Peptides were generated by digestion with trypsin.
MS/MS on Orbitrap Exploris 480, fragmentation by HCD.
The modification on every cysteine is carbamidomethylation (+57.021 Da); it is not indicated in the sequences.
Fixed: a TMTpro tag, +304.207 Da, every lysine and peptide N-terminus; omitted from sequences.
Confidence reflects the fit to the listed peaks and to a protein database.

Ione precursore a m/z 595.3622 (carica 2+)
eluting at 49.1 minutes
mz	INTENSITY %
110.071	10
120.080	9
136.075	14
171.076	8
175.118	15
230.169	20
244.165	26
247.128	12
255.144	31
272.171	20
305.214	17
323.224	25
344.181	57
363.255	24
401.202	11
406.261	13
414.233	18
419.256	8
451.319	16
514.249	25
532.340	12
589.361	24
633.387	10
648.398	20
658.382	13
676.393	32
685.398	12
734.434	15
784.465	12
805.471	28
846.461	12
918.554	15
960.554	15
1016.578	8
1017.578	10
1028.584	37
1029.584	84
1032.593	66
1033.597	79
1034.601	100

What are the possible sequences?
TVGATALPR
Confidence: almost certain

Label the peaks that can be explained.
175.118 (y(1)), 255.144 (y(2)-NH3), 272.171 (y(2)), 305.214 (whole tag), 406.261 (b(1)), 633.387 (b(4)), 685.398 (y(7)), 734.434 (b(5)), 784.465 (y(8)), 805.471 (b(6)), 918.554 (b(7))